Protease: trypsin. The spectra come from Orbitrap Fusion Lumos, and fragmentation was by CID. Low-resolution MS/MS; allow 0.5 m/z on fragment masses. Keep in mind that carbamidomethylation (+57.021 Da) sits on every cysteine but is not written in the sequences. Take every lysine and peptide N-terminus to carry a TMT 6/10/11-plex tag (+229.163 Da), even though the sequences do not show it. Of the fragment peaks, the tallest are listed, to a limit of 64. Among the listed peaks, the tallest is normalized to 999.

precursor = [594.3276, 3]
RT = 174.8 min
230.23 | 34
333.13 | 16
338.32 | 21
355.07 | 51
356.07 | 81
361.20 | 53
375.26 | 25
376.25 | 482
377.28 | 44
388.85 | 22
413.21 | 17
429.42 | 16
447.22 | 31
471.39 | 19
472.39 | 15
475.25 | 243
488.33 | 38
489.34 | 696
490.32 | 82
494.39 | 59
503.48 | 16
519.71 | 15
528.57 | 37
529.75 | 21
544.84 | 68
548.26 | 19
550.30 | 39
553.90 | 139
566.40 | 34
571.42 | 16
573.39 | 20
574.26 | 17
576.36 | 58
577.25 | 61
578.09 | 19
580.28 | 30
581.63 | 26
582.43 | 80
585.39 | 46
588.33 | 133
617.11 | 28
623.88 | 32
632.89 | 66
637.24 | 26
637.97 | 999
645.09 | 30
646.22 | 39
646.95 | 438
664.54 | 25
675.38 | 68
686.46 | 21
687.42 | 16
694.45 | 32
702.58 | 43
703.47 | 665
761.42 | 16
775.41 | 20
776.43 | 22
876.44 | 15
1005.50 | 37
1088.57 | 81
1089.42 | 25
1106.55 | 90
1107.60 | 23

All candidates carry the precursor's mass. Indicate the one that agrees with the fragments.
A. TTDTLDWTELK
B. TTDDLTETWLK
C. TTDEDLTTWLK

Choose B, TTDDLTETWLK. Matched b and y fragment ions: 5 for A, 11 for B and 8 for C.

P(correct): 99%
Labelled peaks: y3^2+ (338.32), y1 (376.25), y1 isotope (377.28), y2 (489.34), y2 isotope (490.32), b8^2+ (553.90), precursor-H2O^3+ (588.33), b9-H2O^2+ (637.97), b9^2+ (646.95), b10^2+ (703.47), b5 (775.41), y4 (776.43), b6 (876.44), b7 (1005.50), b8-H2O (1088.57), b8-H2O isotope (1089.42), b8 (1106.55), b8 isotope (1107.60)